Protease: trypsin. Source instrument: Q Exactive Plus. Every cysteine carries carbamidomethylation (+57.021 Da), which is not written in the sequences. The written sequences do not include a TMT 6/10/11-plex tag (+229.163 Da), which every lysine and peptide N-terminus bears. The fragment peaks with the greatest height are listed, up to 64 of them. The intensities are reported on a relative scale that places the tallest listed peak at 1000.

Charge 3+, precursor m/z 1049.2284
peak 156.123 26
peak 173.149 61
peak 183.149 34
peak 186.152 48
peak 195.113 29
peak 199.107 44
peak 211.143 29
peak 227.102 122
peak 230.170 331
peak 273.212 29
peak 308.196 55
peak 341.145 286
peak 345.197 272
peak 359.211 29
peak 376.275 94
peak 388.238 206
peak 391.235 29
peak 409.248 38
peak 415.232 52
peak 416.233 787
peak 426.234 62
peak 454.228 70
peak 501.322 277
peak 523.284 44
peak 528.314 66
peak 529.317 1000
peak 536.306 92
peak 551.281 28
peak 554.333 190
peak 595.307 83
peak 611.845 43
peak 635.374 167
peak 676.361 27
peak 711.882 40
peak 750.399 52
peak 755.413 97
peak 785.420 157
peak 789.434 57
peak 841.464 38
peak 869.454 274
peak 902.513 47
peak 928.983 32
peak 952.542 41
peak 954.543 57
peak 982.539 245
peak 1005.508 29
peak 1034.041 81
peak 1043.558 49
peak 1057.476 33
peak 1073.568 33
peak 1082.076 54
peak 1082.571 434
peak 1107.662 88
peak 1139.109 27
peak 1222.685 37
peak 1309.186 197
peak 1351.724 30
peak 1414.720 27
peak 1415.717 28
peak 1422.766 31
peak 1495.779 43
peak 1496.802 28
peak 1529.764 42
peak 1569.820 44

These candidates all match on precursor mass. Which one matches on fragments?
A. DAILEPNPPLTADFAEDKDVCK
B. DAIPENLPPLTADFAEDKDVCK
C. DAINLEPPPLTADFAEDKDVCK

The answer is B. b and y ions matched in the spectrum: 22 for A, 25 for B and 22 for C.

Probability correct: 0.99
Peak labels:
183.149 int IP-CO
195.113 int PP
199.107 int PE-CO
211.143 int IP
227.102 int PE
230.170 whole tag
308.196 int LPP
341.145 int PEN
345.197 b1
376.275 y1
388.238 a2
416.233 b2
454.228 int IPEN
501.322 a3
529.317 b3
536.306 y2
551.281 int PENLP
554.333 y5 2+
595.307 int PPLTAD
611.845 y6 2+
635.374 y3
676.361 y7 2+
711.882 y8 2+
750.399 y4
755.413 b5
785.420 y9 2+
841.464 a6
869.454 b6
928.983 y12 2+
954.543 a7
982.539 b7
1034.041 y14 2+
1043.558 p-NH3 3+
1073.568 y15-H2O 2+
1082.571 y15 2+
1107.662 y5
1139.109 y16 2+
1222.685 y6
1309.186 y19 2+
1351.724 y7
1422.766 y8
1569.820 y9